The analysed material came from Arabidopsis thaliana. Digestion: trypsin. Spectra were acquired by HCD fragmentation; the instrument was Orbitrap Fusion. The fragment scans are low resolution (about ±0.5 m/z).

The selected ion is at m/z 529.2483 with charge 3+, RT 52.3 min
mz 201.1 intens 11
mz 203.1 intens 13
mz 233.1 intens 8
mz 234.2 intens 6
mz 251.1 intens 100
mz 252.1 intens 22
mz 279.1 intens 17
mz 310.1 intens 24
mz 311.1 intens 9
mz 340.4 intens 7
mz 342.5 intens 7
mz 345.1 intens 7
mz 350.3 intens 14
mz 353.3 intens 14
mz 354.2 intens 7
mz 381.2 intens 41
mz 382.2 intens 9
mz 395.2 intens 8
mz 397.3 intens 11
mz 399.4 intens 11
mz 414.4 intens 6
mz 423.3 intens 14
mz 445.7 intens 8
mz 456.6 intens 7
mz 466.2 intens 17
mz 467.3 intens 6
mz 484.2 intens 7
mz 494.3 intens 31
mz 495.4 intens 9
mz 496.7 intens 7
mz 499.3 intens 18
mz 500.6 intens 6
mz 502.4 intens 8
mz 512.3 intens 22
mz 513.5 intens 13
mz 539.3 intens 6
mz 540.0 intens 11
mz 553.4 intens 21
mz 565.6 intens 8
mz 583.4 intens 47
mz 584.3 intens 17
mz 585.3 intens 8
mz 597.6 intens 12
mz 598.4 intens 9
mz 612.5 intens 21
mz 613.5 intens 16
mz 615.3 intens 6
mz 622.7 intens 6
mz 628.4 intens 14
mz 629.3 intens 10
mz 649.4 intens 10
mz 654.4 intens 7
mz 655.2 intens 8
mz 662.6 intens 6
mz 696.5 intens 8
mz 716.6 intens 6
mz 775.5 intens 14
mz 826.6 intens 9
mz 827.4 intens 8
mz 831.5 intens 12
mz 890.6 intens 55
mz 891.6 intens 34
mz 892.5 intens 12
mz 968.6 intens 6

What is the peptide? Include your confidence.
DYIHVM(+15.99)DLADGHIA
Confidence: 99%

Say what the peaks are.
y2+: 203.1
y3+: 340.4
y4+: 397.3
y5+: 512.3
y6+: 583.4
y7+: 696.5
y12++: 654.4
b2+: 279.1
b5+: 628.4
b6+: 775.5
b7+: 890.6
b7++: 445.7
b8++: 502.4
a2+: 251.1
y6+ 13C: 584.3
b7+ 13C: 891.6

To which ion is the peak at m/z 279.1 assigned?
That peak, m/z 279.1, is b2+: the first 2 residues (DY), charge 1+.

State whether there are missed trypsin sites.
The peptide contains none.

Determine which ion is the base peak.
m/z 251.1 represents a2+, namely the first 2 residues (DY), charge 1+, minus CO.